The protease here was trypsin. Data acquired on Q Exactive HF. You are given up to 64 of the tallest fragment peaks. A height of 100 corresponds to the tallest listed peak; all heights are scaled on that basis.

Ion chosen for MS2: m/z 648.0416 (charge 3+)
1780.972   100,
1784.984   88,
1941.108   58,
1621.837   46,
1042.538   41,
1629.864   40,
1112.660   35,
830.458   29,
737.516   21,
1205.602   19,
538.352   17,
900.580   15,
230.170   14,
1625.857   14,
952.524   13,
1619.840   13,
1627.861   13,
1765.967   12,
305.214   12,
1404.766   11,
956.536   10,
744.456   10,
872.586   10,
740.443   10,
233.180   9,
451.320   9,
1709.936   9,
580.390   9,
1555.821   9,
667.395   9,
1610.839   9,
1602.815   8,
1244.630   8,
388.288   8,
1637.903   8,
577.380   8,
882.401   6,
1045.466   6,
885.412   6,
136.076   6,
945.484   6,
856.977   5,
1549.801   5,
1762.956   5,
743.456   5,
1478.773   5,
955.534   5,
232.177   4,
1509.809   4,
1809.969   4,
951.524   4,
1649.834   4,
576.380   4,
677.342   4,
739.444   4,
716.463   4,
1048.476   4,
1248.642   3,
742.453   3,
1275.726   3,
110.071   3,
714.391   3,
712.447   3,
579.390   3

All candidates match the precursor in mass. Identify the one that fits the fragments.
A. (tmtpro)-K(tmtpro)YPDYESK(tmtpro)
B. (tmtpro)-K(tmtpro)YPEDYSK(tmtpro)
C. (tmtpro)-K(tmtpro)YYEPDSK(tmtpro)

Option A.

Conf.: 99%
Fragment matches: Imm-Y at 136.076, cleaved tag at 305.214, y1 at 451.320, y2 at 538.352, y3 at 667.395, b1 at 737.516, y4 at 830.458, a2 at 872.586, b2 at 900.580, y5 at 945.484, y6 at 1042.538, b4 at 1112.660, y7 at 1205.602, b5 at 1275.726, b6 at 1404.766